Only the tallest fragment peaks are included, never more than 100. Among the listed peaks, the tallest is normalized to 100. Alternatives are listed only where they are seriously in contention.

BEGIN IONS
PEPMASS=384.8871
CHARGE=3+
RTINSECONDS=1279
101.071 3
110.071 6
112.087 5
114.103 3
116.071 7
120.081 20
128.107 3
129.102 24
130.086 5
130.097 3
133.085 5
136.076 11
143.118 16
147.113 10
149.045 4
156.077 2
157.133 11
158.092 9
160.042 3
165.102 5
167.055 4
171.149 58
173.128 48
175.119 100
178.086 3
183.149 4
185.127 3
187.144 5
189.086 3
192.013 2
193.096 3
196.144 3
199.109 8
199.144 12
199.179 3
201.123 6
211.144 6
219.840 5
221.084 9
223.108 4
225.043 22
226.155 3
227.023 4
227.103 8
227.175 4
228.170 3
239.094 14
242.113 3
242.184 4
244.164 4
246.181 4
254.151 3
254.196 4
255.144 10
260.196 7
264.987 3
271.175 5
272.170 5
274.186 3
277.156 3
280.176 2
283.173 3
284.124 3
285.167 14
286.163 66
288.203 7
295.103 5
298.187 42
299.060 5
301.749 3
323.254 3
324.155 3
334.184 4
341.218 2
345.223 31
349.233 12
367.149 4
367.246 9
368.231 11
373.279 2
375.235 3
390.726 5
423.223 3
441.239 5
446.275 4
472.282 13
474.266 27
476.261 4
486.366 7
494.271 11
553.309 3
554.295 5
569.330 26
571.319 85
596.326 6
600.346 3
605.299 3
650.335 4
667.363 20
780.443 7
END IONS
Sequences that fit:
- LASTIANH(cam)IR 70%
Neutral mass: 1151.639 Da
What each peak is:
m/z 175.119: y1
m/z 288.203: y2
m/z 596.326: y4
m/z 667.363: y5
m/z 334.184: y5^2+
m/z 780.443: y6
m/z 390.726: y6^2+
m/z 185.127: b2
m/z 158.092: y1-NH3
m/z 271.175: y2-NH3
m/z 650.335: y5-NH3
m/z 254.151: b3-H2O
m/z 157.133: a2
m/z 244.164: a3
m/z 110.071: imm. H
m/z 112.087: imm. R-NH3

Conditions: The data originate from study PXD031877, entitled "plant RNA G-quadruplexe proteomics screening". Sampled organism(s): Arabidopsis thaliana. Conditions of this sample: material: 7-day-old seedling lysate. The peptides come from proteins digested with trypsin. Instrument of acquisition: Q Exactive HF-X.